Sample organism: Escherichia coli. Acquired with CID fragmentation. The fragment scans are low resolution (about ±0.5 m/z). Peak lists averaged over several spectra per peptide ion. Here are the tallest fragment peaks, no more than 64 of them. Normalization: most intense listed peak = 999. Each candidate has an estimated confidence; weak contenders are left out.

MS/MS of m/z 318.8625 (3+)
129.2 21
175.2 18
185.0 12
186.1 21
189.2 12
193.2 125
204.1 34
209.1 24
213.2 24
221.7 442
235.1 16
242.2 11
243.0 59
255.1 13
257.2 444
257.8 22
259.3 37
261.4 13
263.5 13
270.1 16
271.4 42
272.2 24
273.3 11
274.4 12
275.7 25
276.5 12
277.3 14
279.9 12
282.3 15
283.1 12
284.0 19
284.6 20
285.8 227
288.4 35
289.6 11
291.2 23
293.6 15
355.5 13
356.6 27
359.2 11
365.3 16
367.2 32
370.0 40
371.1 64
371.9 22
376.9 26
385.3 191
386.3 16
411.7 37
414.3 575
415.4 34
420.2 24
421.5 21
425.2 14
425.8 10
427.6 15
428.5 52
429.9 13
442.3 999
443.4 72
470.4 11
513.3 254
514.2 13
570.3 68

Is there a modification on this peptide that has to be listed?
Modifications to report: none.

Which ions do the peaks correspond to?
  385.3 y3 +PIR
  193.2 y3(2+)
  442.3 y4 +G
  221.7 y4(2+)
  186.1 b2 +KG
  414.3 b4 +DI
  513.3 b5 +V
  257.2 b5(2+)
  570.3 b6 +G
  285.8 b6(2+)
  386.3 y3 13C
  415.4 b4 13C
  443.4 y4 13C
  514.2 b5 13C

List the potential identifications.
KGDIVGPIR 99%